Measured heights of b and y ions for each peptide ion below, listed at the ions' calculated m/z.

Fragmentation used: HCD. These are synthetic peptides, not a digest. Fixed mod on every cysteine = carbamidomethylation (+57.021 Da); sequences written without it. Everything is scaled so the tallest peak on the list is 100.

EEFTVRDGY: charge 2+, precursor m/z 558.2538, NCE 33
182.081 : 18 <y1>; 239.103 : 4 <y2>; 259.092 : 21 <b2>; 355.677 : 2 <y6++>; 429.211 : 4 <y7++>; 510.231 : 55 <y4>; 609.299 : 69 <y5>; 710.347 : 100 <y6>; 762.378 : 1 <b6>; 857.415 : 90 <y7>
934.427 : 2 <b8>; 986.458 : 5 <y8>

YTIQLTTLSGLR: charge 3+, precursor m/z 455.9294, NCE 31
175.119 : 23 <y1>; 265.118 : 34 <b2>; 288.203 : 5 <y2>; 345.224 : 9 <y3>; 378.202 : 7 <b3>; 432.257 : 59 <y4>; 506.261 : 27 <b4>; 545.341 : 71 <y5>; 619.345 : 10 <b5>; 646.388 : 100 <y6>
747.436 : 34 <y7>; 860.520 : 17 <y8>; 988.579 : 4 <y9>

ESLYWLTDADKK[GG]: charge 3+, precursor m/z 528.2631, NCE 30
217.082 : 20 <b2>; 261.156 : 11 <y1>; 288.161 : 1 <y4++>; 330.166 : 13 <b3>; 345.674 : 4 <y5++>; 389.251 : 17 <y2>; 396.198 : 11 <y6++>; 452.740 : 6 <y7++>; 493.229 : 8 <b4>; 504.278 : 20 <y3>
545.780 : 8 <y8++>; 575.315 : 37 <y4>; 627.312 : 4 <y9++>; 679.309 : 12 <b5>; 690.342 : 67 <y5>; 791.389 : 100 <y6>; 792.393 : 35 <b6>; 904.473 : 29 <y7>; 1090.553 : 3 <y8>

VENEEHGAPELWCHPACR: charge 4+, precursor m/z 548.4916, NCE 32
175.119 : 8 <y1>; 229.118 : 26 <b2>; 252.123 : 3 <y4++>; 320.653 : 12 <y5++>; 335.150 : 3 <y2>; 400.668 : 9 <y6++>; 406.187 : 4 <y3>; 442.534 : 4 <y10+++>; 482.212 : 2 <b9++>; 493.708 : 9 <y7++>
503.239 : 100 <y4>; 530.907 : 16 <y13+++>; 550.250 : 12 <y8++>; 573.921 : 3 <y14+++>; 614.771 : 3 <y9++>; 616.935 : 4 <y15+++>; 640.298 : 41 <y5>; 654.949 : 45 <y16+++>; 663.298 : 44 <y10++>; 697.964 : 60 <y17+++>
698.816 : 8 <y11++>; 727.327 : 33 <y12++>; 795.327 : 4 <b7>; 795.856 : 19 <y13++>; 800.329 : 36 <y6>; 860.378 : 3 <y14++>; 866.364 : 3 <b8>; 986.408 : 17 <y7>; 1099.492 : 3 <y8>; 1325.588 : 4 <y10>

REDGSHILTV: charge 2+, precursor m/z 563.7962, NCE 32
110.071 : 7 <imm(H)>; 219.134 : 11 <y2>; 332.218 : 2 <y3>; 341.649 : 100 <b6++>; 398.191 : 52 <b7++>; 401.178 : 4 <b3>; 454.733 : 18 <b8++>; 505.257 : 5 <b9++>; 545.231 : 12 <b5>; 682.290 : 62 <b6>
795.374 : 15 <b7>; 908.458 : 6 <b8>

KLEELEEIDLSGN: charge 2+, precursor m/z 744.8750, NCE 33
133.061 : 100 <y1>; 190.082 : 54 <y2>; 242.186 : 4 <b2>; 277.114 : 49 <y3>; 371.229 : 9 <b3>; 371.703 : 1 <b6++>; 390.198 : 7 <y4>; 436.224 : 2 <b7++>; 500.271 : 8 <b4>; 505.225 : 4 <y5>
550.280 : 2 <b9++>; 613.356 : 14 <b5>; 618.309 : 1 <y6>; 650.338 : 2 <b11++>; 742.398 : 14 <b6>; 871.441 : 25 <b7>; 984.525 : 13 <b8>; 1099.552 : 35 <b9>; 1212.636 : 5 <b10>; 1299.668 : 2 <b11>

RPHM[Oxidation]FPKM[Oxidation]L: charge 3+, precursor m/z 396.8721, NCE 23
132.102 : 4 <y1>; 196.114 : 6 <b3++>; 252.646 : 2 <y4++>; 254.161 : 100 <b2>; 269.631 : 22 <b4++>; 279.137 : 5 <y2>; 343.166 : 10 <b5++>; 391.220 : 18 <b3>; 399.698 : 4 <y6++>; 407.232 : 3 <y3>
455.739 : 16 <b7++>; 468.228 : 48 <y7++>; 504.285 : 21 <y4>; 529.257 : 6 <b8++>; 538.255 : 16 <b4>; 651.353 : 9 <y5>; 685.324 : 7 <b5>; 798.389 : 3 <y6>; 910.472 : 3 <b7>

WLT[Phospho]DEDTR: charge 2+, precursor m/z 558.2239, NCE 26
175.119 : 9 <y1>; 276.167 : 100 <y2>; 300.171 : 39 <b2>; 391.194 : 10 <y3>; 481.185 : 11 <b3>; 520.236 : 23 <y4>; 635.263 : 42 <y5>; 816.277 : 51 <y6>; 840.281 : 14 <b6>; 929.361 : 21 <y7>

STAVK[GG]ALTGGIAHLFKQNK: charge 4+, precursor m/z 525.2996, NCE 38
131.081 : 8 <y2++>; 147.113 : 36 <y1>; 189.087 : 65 <b2>; 260.124 : 24 <b3>; 261.156 : 48 <y2>; 359.193 : 17 <b4>; 389.214 : 23 <y3>; 441.246 : 5 <b13+++>; 457.764 : 37 <y7++>; 476.277 : 3 <y13+++>
493.283 : 40 <y8++>; 517.309 : 46 <y4>; 549.825 : 8 <y9++>; 578.335 : 24 <y10++>; 580.669 : 11 <y15+++>; 601.330 : 5 <b5>; 606.846 : 93 <y11++>; 613.348 : 3 <b17+++>; 613.691 : 5 <y16+++>; 637.371 : 3 <y17+++>
651.362 : 8 <b18+++>; 657.370 : 100 <y12++>; 664.378 : 60 <y5>; 672.367 : 21 <b6>; 713.912 : 29 <y13++>; 749.430 : 38 <y14++>; 777.462 : 51 <y6>; 785.452 : 6 <b7>; 870.499 : 9 <y15++>; 914.521 : 39 <y7>
985.558 : 32 <y8>; 1155.663 : 4 <y10>; 1212.685 : 8 <y11>; 1313.732 : 6 <y12>

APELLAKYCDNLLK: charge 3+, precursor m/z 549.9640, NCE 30
147.113 : 22 <y1>; 169.097 : 30 <b2>; 298.140 : 22 <b3>; 411.224 : 13 <b4>; 524.308 : 39 <b5>; 527.273 : 48 <y8++>; 562.792 : 74 <y9++>; 595.345 : 17 <b6>; 619.334 : 78 <y10++>; 675.876 : 91 <y11++>
740.397 : 100 <y12++>; 788.924 : 52 <y13++>; 1053.540 : 39 <y8>; 1124.577 : 35 <y9>; 1237.661 : 9 <y10>